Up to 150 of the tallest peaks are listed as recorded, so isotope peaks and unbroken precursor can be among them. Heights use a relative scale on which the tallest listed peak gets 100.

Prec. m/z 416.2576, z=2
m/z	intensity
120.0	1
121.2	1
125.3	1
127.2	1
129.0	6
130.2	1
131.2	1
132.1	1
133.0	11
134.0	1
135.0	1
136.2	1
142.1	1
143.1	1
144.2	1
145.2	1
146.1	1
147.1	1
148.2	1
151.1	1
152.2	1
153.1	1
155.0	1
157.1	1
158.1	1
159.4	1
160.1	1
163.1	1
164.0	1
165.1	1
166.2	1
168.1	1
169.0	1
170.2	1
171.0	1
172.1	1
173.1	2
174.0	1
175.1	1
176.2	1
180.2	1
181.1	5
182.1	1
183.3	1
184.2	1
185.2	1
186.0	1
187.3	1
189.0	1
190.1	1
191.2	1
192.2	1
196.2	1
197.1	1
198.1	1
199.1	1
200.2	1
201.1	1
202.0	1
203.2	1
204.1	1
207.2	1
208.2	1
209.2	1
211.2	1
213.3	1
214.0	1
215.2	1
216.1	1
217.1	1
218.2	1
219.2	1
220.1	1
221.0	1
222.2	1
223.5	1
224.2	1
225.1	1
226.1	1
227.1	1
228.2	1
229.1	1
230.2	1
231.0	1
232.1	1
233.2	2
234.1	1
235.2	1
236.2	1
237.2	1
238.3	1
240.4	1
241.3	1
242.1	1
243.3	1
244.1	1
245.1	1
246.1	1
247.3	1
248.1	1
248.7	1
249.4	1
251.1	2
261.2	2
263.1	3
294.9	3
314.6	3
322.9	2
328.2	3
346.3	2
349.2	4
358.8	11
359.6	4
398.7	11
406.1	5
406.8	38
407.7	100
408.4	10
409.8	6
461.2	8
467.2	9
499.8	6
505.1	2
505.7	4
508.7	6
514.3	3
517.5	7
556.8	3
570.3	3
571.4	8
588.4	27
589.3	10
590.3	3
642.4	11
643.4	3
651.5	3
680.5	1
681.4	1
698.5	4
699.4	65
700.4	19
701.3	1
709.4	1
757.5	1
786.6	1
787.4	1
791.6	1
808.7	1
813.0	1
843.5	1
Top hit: K[Label:2H(4)]GAGSVFR[Label:13C(6)] (confidence 99%)
PTMs: a SILAC label on K1 and a heavy SILAC label on R8
Molecular formula: C30[13C]6H56[2H]4N12O10
Monoisotopic mass: 830.5008 Da
Explained intensity: 46%
Backbone bonds with an ion: 6 of 7
Protein match: Large ribosomal subunit protein uL2 (RPL8, P62917)
Protein's organism: Homo sapiens
Observed mass: 830.501 Da
Peak assignments: 181.1 is y1 +R[Label:13C(6)], 328.2 is y2 +F, 514.3 is y4 +SV, 571.4 is y5 +G, 642.4 is y6 +A, 699.4 is y7 +G, 651.5 is b7, 407.7 is precursor-H2O++, 643.4 is y6 13C, 700.4 is y7 13C

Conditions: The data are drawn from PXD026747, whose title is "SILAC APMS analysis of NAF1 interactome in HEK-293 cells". The origin of the sample is Homo sapiens. The sample: strain: Flp-In T-REx 293; material: cells; time: 3 h induction. Enzyme: trypsin. MS/MS acquired on LTQ Orbitrap Elite. Fragments were measured at unit resolution, so match them within 0.5 m/z.